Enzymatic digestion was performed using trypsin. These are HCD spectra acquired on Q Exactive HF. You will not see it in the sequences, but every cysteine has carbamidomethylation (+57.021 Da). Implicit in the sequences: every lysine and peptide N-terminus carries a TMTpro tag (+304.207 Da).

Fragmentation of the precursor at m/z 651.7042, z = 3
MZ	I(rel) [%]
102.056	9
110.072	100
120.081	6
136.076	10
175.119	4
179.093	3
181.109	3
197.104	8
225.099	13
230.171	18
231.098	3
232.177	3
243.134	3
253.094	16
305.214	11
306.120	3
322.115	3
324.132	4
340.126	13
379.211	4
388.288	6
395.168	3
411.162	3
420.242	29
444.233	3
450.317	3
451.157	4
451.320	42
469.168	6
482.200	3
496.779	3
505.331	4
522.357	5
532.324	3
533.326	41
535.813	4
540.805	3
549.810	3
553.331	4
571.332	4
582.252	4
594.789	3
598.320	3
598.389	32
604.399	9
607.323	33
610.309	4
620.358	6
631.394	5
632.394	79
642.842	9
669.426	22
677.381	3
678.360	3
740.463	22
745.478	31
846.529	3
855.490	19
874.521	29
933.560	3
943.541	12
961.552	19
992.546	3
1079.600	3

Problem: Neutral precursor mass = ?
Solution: With 1.00728 as the proton mass, (m/z − 1.00728) × 3 = 1952.091 Da.

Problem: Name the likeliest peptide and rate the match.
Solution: DLVIESHDAAFK
Match probability: 99%

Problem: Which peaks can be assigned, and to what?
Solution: 451.320 is y1 | 598.389 is y2 | 669.426 is y3 | 740.463 is y4 | 855.490 is y5 | 992.546 is y6 | 496.779 is y6++ | 420.242 is b1 | 533.326 is b2 | 632.394 is b3 | 745.478 is b4 | 874.521 is b5 | 961.552 is b6 | 549.810 is b7++ | 607.323 is b8++ | 642.842 is b9++ | 678.360 is b10++ | 943.541 is b6-H2O | 540.805 is b7-H2O++ | 598.320 is b8-H2O++ | 505.331 is a2 | 604.399 is a3 | 846.529 is a5 | 933.560 is a6 | 197.104 is internal SH-CO | 225.099 is internal SH | 243.134 is internal IE | 253.094 is internal HD | 322.115 is internal SHD-H2O | 324.132 is internal HDA | 340.126 is internal SHD | 395.168 is internal HDAA | 411.162 is internal SHDA | 469.168 is internal ESHD | 102.056 is immonium E | 110.072 is immonium H | 120.081 is immonium F | 305.214 is whole tag

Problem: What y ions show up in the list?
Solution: y1, y2, y3, y4, y5 and y6.